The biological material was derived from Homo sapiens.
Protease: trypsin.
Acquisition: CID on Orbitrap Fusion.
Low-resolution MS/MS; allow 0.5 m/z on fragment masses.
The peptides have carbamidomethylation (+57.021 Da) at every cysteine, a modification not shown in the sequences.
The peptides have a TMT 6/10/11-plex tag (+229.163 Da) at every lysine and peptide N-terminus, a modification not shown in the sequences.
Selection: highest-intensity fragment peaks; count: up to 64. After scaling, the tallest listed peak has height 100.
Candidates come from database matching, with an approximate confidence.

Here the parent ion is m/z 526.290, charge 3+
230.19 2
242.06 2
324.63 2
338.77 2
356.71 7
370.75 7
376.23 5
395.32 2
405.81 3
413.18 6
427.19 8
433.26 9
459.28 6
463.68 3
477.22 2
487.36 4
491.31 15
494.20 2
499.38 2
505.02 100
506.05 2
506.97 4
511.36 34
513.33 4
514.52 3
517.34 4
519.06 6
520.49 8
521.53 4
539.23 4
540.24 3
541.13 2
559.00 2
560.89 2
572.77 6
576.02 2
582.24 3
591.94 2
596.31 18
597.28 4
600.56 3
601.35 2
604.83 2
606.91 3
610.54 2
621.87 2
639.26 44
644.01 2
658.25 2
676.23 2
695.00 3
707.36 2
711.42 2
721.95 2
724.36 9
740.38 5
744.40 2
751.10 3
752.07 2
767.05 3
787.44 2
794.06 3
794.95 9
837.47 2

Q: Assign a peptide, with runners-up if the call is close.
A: EM[Oxidation]PHLQYGK (confident, 99%)

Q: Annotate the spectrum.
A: 370.75 b4 2+ | 376.23 y1 | 427.19 b5 2+ | 433.26 y2 | 491.31 b6 2+ | 572.77 b7 2+ | 596.31 y3 | 597.28 y3 M+1 | 724.36 y4 | 740.38 b4 | 837.47 y5

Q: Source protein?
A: Collagen alpha-1(VIII) chain (COL8A1, P27658), residues 73 to 81.

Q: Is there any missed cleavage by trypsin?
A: Missed sites: 0.

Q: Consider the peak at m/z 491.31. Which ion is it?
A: m/z 491.31 is labelled b6 2+, which refers to the first 6 residues (EMPHLQ), charge 2+.

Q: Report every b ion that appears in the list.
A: b4, b5, b6 and b7.